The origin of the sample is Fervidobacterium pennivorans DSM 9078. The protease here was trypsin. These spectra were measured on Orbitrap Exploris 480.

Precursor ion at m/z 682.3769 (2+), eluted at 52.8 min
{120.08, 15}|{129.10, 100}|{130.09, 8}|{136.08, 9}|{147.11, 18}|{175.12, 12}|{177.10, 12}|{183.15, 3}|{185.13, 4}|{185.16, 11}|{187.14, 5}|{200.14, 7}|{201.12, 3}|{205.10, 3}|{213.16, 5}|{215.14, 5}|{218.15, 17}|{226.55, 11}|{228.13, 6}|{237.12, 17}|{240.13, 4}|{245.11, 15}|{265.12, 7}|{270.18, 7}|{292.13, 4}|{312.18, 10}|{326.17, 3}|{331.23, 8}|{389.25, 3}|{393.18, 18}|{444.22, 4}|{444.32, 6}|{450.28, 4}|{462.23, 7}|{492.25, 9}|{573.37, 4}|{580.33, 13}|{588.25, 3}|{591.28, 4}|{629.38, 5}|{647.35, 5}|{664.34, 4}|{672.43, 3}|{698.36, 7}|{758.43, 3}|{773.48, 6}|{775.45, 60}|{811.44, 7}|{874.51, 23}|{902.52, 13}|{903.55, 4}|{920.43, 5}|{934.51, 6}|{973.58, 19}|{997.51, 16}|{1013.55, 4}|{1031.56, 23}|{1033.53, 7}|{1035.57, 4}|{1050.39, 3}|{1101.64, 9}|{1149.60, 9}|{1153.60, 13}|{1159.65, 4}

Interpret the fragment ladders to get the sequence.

The precursor's neutral mass is 1362.739 Da, given m/z 682.3769 and charge 2+.

With water plus a proton (19.018) as the starting point, the y ladder from the C-terminus reads:
y1 147.11: +128.09 = K
y2 218.15: +71.04 = A
y3 331.23: +113.08 = L/I
y4 444.32: +113.09 = L/I
y6 672.43: +228.11 = a mass that would fit D + L/I, or E + V, or M + P
y7 773.48: +101.05 = T
y8 902.52: +129.04 = E
y9 1031.56: +129.04 = maybe E
y10 1159.65: +128.09 = K
MH+ - last y ion: 204.10 = a mass that would fit F + G

b ions: N-terminus first, starting mass one proton (1.007):
b2 205.10: +204.09 = a mass that would fit F + G
b4 462.23: +257.13 = a mass that would fit A + W, or E + K, or R + T
b5 591.28: +129.05 = E
b ion 920.43: +329.15 = residues left unassigned
b ion 1033.53: +113.10 = L/I
End of the b ladder to MH+ - H2O: 312.21 = maybe R + R

Sequence with mass gaps: [204.09]K[129.04]ET[228.11]LLAK. L stands for leucine or isoleucine, which have the same mass.

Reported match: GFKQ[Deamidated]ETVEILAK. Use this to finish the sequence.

The gap of 204.09 is GF, calculated 204.090.
The gap of 129.04 is Q[Deamidated], calculated 129.043.
The gap of 228.11 is VE, calculated 228.111.
Calculated mass 1362.739 Da; observed 1362.739 Da.

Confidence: 0.99
Fragment ions: y1 = 147.11, y2 = 218.15, y3 = 331.23, y4 = 444.32, y6 = 672.43, y7 = 773.48, y8 = 902.52, y9 = 1031.56, y10 = 1159.65, y10²⁺ = 580.33, b2 = 205.10, b4 = 462.23, b5 = 591.28, b8 = 920.43, b9 = 1033.53, y1-H2O = 129.10, y1-NH3 = 130.09, y2-H2O = 200.14, y2-NH3 = 201.12, y9-H2O = 1013.55, b4-H2O = 444.22, a2 = 177.10, imm F = 120.08